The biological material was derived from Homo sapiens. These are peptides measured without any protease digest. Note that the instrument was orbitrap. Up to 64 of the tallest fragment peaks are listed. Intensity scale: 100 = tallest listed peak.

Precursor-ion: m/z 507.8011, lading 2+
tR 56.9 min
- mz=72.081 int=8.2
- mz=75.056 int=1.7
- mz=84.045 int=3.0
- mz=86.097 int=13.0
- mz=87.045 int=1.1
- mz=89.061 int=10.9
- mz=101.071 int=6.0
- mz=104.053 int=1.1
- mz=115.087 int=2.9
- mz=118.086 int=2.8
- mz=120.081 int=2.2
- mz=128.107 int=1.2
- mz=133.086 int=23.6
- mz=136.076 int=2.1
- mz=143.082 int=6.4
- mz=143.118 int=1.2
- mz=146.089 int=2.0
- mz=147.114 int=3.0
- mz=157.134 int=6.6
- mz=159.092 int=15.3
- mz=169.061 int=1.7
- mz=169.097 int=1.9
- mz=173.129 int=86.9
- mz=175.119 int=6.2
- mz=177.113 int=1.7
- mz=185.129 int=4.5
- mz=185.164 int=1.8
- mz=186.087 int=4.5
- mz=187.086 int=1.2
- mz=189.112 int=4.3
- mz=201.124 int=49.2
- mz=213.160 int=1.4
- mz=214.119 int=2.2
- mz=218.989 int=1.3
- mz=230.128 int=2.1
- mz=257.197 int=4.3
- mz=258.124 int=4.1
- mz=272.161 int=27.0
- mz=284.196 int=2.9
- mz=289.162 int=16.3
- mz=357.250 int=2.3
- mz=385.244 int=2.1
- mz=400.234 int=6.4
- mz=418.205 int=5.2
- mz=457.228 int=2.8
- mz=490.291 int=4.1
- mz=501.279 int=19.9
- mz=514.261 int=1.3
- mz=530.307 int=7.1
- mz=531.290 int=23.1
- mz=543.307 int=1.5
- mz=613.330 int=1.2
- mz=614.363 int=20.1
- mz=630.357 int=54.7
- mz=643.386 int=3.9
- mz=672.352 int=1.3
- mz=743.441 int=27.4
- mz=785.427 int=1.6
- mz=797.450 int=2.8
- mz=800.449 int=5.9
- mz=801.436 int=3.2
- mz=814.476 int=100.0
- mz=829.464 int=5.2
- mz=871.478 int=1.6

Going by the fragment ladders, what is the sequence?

Precursor (2+) at m/z 507.8011: neutral mass 1013.588 Da.

y ions: C-terminus first, starting mass water plus a proton (19.018):
y1 175.119: +156.101 = R
y2 289.162: +114.043 = N
y3 418.205: +129.043 = E
y4 531.290: +113.085 = L/I
y5 630.357: +99.067 = V
y6 743.441: +113.084 = L/I
y7 814.476: +71.035 = A
MH+ exceeds the last y ion by 200.12, corresponding to a mass that would fit L/I + S, or T + V

The b series is read from the N-terminus and starts from a proton (1.007):
b2 201.124: +200.117 = a mass that would fit L/I + S, or T + V
b3 272.161: +71.037 = A
b4 385.244: +113.083 = L/I

Result: {200.117}ALVLENR, incomplete where a mass is shown. L is written for L/I.

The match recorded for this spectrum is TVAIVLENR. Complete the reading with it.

- TV: calculated 200.116, observed 200.117
Total: 1013.587 Da calculated, 1013.588 Da from the precursor.

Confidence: 0.99
Assignments:
175.119: y1
289.162: y2
418.205: y3
531.290: y4
630.357: y5
743.441: y6
814.476: y7
201.124: b2
272.161: b3
385.244: b4
514.261: y4-NH3
613.330: y5-NH3
797.450: y7-NH3
173.129: a2
357.250: a4
157.134: internal AI-CO
185.129: internal AI
185.164: internal IV-CO
213.160: internal IV
284.196: internal VAI
72.081: immonium V
84.045: immonium E-H2O
86.097: immonium L/I